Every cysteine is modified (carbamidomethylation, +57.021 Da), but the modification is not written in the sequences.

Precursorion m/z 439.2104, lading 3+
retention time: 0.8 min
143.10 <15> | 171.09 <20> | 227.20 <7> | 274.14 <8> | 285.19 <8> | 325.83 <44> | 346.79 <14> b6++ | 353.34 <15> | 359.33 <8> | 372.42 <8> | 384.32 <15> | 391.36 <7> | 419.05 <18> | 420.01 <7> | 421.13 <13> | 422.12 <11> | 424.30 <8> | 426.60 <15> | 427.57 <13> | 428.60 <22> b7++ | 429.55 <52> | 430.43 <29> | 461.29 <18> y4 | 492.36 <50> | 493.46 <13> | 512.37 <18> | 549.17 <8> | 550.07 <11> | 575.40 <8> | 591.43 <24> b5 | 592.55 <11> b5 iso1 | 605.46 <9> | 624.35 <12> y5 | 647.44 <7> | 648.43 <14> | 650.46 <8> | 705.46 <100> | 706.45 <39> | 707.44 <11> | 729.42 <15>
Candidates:
- LSINYTYNDGR, 45%
- LSLNYTYNDGR, 45%

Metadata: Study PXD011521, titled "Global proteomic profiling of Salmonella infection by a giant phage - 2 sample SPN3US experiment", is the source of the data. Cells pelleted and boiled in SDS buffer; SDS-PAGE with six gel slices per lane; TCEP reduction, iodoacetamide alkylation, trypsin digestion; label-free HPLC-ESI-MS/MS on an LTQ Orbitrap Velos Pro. Enzymatic digestion was performed using trypsin. The instrument used was LTQ Orbitrap Velos. The fragment scans are low resolution (about ±0.5 m/z).